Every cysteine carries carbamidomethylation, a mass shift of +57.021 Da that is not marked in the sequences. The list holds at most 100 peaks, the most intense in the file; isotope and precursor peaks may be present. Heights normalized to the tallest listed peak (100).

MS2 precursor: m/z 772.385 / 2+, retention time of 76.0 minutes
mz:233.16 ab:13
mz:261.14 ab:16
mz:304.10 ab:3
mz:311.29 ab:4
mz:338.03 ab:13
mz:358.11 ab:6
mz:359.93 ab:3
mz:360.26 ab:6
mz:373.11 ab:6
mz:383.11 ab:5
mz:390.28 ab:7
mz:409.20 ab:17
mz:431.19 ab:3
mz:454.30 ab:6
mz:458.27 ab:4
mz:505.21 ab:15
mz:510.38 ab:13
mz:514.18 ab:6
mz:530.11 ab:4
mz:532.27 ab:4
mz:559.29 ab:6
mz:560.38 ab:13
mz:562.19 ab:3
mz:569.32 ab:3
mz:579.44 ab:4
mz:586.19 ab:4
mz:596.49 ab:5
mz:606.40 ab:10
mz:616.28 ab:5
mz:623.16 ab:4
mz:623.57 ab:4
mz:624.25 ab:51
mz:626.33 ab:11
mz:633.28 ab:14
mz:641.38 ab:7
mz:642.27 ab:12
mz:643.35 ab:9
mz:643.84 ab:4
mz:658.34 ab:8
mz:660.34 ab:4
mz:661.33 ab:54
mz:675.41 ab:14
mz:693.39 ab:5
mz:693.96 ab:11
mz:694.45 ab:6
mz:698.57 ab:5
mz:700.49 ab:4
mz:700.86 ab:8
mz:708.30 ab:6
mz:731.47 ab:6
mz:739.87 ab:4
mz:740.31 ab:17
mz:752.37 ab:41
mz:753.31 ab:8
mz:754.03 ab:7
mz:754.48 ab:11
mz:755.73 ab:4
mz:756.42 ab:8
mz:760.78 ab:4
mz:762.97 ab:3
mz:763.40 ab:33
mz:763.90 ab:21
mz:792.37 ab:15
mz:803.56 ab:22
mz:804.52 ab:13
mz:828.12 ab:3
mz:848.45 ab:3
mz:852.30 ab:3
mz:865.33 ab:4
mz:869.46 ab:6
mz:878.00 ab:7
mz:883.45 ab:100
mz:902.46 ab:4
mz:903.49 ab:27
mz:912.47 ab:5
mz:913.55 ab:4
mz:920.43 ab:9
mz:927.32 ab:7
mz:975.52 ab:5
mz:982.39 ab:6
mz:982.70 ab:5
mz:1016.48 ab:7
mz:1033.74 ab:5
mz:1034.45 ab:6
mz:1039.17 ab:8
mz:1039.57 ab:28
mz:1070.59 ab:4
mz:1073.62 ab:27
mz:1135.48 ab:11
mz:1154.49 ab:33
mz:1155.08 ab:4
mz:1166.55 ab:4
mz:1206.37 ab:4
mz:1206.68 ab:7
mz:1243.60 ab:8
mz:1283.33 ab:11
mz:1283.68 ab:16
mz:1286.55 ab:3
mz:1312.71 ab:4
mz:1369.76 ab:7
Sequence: DANGLGIEVDTVQGR (0.99)
Mods: none | Chemical formula: C63H106N20O25 | Share of listed intensity explained: 29% | Bonds covered: 10 of 14 | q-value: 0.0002 | Source protein: Calmodulin (AB1Y20_003034, A0AB34JAQ5) | Protein's organism: Prymnesium parvum
Ions assigned: y3 = 360.26 | y5 = 560.38 | y6 = 675.41 | y8 = 903.49 | y9 = 1016.48 | y10 = 1073.62 | y12 = 1243.60 | b4 = 358.11 | b7 = 641.38 | b9 = 869.46 | b13 = 1312.71 | b14 = 1369.76 | y6-NH3 = 658.34 | y7-H2O = 756.42 | b5-NH3 = 454.30 | b6-H2O = 510.38 | b7-NH3 = 624.25 | b8-H2O = 752.37 | b12-H2O = 1166.55 | precursor-H2O^2 = 763.40 | b8-H2O 13C = 753.31

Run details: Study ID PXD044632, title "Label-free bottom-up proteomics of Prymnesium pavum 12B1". Organism(s): Prymnesium parvum. Sample conditions: strain: 12B1; material: lyophilized cell pellet; extract: tryptic peptides (urea/SDS lysate). Enzyme used for proteolysis: trypsin. Measured on Orbitrap Fusion (CID). Fragment m/z values are accurate only to about 0.5.